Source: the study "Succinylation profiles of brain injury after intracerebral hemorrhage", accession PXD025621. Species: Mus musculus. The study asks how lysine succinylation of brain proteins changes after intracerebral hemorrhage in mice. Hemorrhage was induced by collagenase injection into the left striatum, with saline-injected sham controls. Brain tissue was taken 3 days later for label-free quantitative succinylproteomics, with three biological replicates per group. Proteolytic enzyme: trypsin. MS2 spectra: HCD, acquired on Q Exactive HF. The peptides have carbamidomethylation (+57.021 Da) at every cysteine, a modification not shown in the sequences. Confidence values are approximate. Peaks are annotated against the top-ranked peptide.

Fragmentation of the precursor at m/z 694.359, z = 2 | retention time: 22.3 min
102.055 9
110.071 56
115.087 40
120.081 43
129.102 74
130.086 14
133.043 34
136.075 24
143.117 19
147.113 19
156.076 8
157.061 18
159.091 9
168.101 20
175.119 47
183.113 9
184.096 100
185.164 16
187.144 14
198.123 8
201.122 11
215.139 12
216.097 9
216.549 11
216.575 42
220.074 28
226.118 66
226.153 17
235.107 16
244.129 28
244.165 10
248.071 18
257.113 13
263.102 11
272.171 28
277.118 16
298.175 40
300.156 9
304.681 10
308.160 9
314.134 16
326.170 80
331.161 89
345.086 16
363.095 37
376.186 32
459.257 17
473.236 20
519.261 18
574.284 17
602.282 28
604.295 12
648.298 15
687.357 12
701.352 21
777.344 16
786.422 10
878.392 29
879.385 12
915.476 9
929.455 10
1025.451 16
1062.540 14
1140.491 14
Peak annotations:
- 331.161: y3
- 459.257: y4
- 574.284: y5
- 687.357: y6
- 786.422: y7
- 915.476: y8
- 1062.540: y9
- 326.170: b2
- 473.236: b3
- 602.282: b4
- 701.352: b5
- 929.455: b7
- 216.097: y2-H2O
- 314.134: y3-NH3
- 308.160: b2-H2O
- 298.175: a2
- 376.186: int FEV
- 604.295: int K[Succinyl]FEV
- 102.055: E immonium
- 120.081: F immonium
Top hit: PK[Succinyl]FEVIDKPQS - probable
Mods: succinylation on K2; Calculated monoisotopic mass: 1386.7031 Da; Bond coverage: 7 of 10; Protein match: ATP synthase peripheral stalk subunit F6, mitochondrial (Atp5pf, P97450); Order taken from the database: P1-K2, P9-S11